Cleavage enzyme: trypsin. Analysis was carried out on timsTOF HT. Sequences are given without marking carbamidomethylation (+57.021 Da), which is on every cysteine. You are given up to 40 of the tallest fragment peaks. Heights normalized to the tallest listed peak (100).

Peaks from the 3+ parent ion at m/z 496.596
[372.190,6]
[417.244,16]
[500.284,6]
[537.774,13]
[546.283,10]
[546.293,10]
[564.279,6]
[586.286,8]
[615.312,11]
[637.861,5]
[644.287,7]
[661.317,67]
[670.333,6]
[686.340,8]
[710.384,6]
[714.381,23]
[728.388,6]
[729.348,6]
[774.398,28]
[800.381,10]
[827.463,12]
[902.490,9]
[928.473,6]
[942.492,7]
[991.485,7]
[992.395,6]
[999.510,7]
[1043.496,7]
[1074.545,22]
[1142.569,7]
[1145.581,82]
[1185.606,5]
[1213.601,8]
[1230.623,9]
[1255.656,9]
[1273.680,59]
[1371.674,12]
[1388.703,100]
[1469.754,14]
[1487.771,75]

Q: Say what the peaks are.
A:
417.244,y4
546.283,y5
661.317,y6
774.398,y7
902.490,y8
1074.545,y10
537.774,y10^2+
1145.581,y11
1273.680,y12
1388.703,y13
586.286,b6
714.381,b7
827.463,b8
942.492,b9
1142.569,b11
1213.601,b12
644.287,y6-17
999.510,y9-18
564.279,y11-18^2+
1255.656,y12-18
1371.674,y13-17
686.340,y13-17^2+
1185.606,a12
1487.771,precursor
372.190,int DKAG

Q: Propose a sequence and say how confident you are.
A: VDKAGDKIDEAAQK
Probability: 99%

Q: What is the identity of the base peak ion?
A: m/z 1388.703: y13, the last 13 residues (DKAGDKIDEAAQK), charge 1+.

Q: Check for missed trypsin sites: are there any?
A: 2 skipped, after K3 and K7.

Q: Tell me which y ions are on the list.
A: y4, y5, y6, y7, y8, y10, y11, y12 and y13.

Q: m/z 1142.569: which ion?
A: Ion: b11. m/z: 1142.569. Corresponds to the first 11 residues (VDKAGDKIDEA), charge 1+.